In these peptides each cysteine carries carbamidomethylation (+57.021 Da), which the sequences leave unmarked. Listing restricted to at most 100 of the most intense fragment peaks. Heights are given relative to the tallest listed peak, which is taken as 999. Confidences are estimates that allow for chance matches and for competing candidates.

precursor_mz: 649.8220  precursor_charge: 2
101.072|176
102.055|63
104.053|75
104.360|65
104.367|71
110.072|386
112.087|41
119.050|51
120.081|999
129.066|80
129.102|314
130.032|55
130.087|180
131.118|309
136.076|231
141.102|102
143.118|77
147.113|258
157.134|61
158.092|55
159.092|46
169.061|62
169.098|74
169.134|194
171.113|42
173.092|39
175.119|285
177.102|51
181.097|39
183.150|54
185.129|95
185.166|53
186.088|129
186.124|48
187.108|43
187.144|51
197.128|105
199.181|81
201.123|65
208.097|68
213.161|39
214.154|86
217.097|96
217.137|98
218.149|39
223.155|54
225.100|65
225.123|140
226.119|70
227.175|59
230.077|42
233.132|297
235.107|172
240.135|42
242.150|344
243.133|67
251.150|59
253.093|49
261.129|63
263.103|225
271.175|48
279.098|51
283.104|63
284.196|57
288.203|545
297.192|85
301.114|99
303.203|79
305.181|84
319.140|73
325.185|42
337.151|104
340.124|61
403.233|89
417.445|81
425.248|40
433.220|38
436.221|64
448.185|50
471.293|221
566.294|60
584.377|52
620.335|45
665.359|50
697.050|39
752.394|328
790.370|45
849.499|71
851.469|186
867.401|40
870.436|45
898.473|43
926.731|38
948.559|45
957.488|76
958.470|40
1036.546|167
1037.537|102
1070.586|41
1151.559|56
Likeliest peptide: FDGQVSVYDLR - very strong
Precursor error: -0.6 ppm; Matched intensity: 35%; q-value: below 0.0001; Order not fixed by the main ion series: G3-Q4
Fragment matches:
  120.081 imm(F)
  288.203 y2
  752.394 y6
  175.119 y1
  136.076 imm(Y)
  263.103 b2
  851.469 y7
  101.072 imm(Q)
  235.107 a2
  1036.546 y9
  301.114 DGQ internal
  403.233 y3
  566.294 y4
  1151.559 y10
  158.092 y1-NH3
  448.185 b4
  665.359 y5
  271.175 y2-NH3
  112.087 imm(R-NH3)
Probably co-isolated: LQLGFSHDVVHQLPAGVK, 3+, precursor 649.03. Ions: y1 147.113, b2 242.150, y3 303.203, y5 471.293, y6 584.377, y8 849.499, y9 948.559

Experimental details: The sample under study is from Bordetella bronchiseptica. French press lysis; ultracentrifugation into soluble and insoluble fractions; short SDS-PAGE stacking, one gel slice per sample, in-gel trypsin digestion; nanoLC C18 500 mm, 170 min gradient; Q Exactive HCD top-15 DDA. Conditions of this sample: material: cells; medium: Stainer-Scholte medium. The digest was prepared with trypsin. Spectra were acquired on Q Exactive.